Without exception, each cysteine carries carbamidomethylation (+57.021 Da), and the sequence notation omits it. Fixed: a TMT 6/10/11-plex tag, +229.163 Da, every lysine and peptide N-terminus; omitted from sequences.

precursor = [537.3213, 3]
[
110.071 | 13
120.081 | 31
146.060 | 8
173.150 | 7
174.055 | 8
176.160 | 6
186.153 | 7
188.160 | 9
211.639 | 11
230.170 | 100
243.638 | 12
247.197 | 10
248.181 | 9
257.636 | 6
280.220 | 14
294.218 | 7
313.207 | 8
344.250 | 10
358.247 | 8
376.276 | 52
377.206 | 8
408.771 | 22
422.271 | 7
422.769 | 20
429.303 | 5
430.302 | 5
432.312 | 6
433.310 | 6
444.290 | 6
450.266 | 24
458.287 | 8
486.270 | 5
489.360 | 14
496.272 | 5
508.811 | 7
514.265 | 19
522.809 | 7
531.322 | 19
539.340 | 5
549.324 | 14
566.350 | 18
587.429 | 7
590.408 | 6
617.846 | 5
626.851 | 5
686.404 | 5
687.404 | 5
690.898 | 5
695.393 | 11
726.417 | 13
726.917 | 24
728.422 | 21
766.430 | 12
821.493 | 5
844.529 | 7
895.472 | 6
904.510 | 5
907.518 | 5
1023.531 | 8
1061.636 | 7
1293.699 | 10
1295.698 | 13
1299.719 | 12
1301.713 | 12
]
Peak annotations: {"y(1)": 376.276, "y(2)": 566.350, "y(3)": 695.393, "y(4)": 766.430, "y(5)": 895.472, "y(6)": 1023.531, "b(1)": 587.429, "b(1) 2+": 294.218, "b(2) 2+": 358.247, "b(3)": 844.529, "b(3) 2+": 422.769, "b(4) 2+": 458.287, "b(5) 2+": 522.809, "b(6) 2+": 617.846, "y(2)-NH3": 549.324, "precursor-H2O 3+": 531.322, "cleaved tag": 230.170}
Top hit: KQEAEW[+3.9949]K
P(correct): 0.90
Modified residues: oxidation to kynurenine on W6
Chemical formula: C64[13C]12H123N14[15N]3O20
Monoisotopic mass: 1608.9444 Da
Backbone bonds with an ion: 6 of 6
From protein: Clathrin light chain A (Clta, O08585)
Residues: 129-135
Protein's organism: Mus musculus
Measured neutral mass: 1608.942 Da
Residues whose order the peaks leave open: none

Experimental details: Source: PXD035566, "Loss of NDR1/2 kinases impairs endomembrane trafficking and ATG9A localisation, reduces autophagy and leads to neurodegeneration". Taxon: Mus musculus. Experimental condition: strain: C57BL/6J background; material: hippocampus; time: postnatal day 20; extract: total proteome (phospho-enrichment flow-through), high-pH reversed-phase fraction; tmt mix: 5 control and 5 Ndr1/2 double knockout hippocampi; fraction: high-pH fraction 4. Proteins were proteolysed with trypsin. The instrument in this experiment was Orbitrap Eclipse; ions were fragmented by HCD.